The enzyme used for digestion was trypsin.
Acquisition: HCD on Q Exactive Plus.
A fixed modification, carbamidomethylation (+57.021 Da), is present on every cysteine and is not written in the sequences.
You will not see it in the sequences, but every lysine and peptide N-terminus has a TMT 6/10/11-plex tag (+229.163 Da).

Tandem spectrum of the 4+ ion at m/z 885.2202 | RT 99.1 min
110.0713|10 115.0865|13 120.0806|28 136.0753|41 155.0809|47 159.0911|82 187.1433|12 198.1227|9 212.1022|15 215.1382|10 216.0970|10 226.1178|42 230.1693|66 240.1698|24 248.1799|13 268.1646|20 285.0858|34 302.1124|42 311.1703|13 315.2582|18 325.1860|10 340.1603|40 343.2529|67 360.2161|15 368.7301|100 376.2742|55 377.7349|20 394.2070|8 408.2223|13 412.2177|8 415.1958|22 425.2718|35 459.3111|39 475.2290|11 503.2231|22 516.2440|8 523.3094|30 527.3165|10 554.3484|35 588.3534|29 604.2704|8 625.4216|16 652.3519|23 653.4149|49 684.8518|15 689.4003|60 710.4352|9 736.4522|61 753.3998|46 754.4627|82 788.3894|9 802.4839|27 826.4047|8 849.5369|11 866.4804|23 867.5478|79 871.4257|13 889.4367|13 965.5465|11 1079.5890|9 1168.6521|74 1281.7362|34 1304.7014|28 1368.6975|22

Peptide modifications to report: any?
The answer is yes: oxidation on M26.

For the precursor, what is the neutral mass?
3536.852 Da, calculated as (m/z − 1.00728) × 4.

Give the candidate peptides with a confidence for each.
LPNVTIWDLPGIGTTNFTPQNYLTEM(+15.99)K
Confidence in the match: very high, 99%

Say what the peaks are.
imm(F) = 120.0806, imm(Y) = 136.0753, internal PG = 155.0809, imm(W) = 159.0911, internal TI-CO = 187.1433, internal PQ-CO = 198.1227, internal PN = 212.1022, internal TI = 215.1382, internal TN = 216.0970, internal PQ = 226.1178, tag ion = 230.1693, internal LPG = 268.1646, internal WD = 302.1124, internal PNV = 311.1703, a1 = 315.2582, internal PGIG = 325.1860, internal PQN = 340.1603, b1 = 343.2529, y1 = 376.2742, internal PNVT = 412.2177, internal IWD = 415.1958, y2-CH4SO = 459.3111, internal PQNY = 503.2231, internal TIWD = 516.2440, y2 = 523.3094, b3 = 554.3484, y3-CH4SO = 588.3534, a4 = 625.4216, y3 = 652.3519, b4 = 653.4149, y9++ = 684.8518, y4-CH4SO = 689.4003, b5-H2O = 736.4522, y4 = 753.3998, b5 = 754.4627, y5-CH4SO = 802.4839, b6-H2O = 849.5369, y5 = 866.4804, b6 = 867.5478, y6-CH4SO = 965.5465, y7-CH4SO = 1079.5890, b8 = 1168.6521, b9 = 1281.7362, y9-CH4SO = 1304.7014, y9 = 1368.6975